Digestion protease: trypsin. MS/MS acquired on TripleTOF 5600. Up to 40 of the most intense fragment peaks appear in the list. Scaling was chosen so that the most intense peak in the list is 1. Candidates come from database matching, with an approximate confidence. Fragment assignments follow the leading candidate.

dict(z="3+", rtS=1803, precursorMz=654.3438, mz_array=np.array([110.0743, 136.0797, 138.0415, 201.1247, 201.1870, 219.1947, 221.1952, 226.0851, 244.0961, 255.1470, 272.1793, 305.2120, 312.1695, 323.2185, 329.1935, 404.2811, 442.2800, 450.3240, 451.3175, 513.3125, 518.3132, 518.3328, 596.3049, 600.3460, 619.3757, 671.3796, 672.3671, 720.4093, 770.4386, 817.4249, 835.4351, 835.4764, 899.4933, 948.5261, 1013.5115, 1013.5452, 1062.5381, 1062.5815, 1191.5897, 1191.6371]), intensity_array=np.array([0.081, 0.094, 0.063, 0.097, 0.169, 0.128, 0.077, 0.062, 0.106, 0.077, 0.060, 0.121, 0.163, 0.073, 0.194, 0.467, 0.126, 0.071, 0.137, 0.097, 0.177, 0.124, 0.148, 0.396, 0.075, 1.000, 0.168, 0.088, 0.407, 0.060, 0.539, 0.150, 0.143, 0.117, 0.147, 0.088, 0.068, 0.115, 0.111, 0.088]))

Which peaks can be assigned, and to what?
329.1935,y3
442.2800,y4
513.3125,y5
600.3460,y6
671.3796,y7
770.4386,y8
899.4933,y9
1013.5452,y10
404.2811,b1
518.3328,b2
619.3757,b3
720.4093,b4
835.4351,b5
948.5261,b6
1062.5815,b7
1191.6371,b8
255.1470,y2-NH3
312.1695,y3-NH3
817.4249,b5-H2O
305.2120,intact tag

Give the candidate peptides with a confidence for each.
1) (itraq8)-VNTTDLNEVASAIGPR	high